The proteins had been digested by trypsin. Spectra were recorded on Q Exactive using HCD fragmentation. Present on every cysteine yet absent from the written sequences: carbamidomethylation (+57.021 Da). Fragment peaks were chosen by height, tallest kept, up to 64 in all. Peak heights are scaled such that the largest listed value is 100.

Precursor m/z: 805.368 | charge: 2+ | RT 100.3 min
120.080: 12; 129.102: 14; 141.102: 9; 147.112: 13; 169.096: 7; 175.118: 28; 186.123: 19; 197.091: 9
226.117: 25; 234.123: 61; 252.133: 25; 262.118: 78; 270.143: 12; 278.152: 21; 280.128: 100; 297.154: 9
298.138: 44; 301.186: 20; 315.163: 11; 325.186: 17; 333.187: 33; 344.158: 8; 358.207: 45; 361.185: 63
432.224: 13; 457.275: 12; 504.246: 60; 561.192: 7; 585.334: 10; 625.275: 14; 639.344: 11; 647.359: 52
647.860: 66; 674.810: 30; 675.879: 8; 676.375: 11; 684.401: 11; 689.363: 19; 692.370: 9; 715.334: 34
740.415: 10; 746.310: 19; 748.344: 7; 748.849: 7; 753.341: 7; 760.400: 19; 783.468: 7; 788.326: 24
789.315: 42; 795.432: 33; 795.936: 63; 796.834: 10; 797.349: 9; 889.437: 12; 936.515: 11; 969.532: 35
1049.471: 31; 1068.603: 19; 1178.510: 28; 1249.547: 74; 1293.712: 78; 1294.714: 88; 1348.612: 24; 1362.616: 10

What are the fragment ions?
y1 147.112
y2 278.152
y4 504.246
y6 689.363
y7 760.400
y8 889.437
y9 1049.471
y10 1178.510
y11 1249.547
y11 2+ 625.275
y12 1348.612
y12 2+ 674.810
y13 2+ 748.344
b2 262.118
b3 361.185
b4 432.224
y1-H2O 129.102
b3-NH3 344.158
a2 234.123
a3 333.187
immonium F 120.080
y13 2+ isotope 748.849

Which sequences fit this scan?
NFVAECEAGKPEMK, probability 0.99

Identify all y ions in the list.
y1, y2, y4, y6, y7, y8, y9, y10, y11, y12 and y13.

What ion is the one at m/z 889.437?
The ion at m/z 889.437 is y8, corresponding to the last 8 residues (EAGKPEMK), charge 1+.

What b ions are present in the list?
b2, b3 and b4.

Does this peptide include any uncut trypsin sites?
It has none.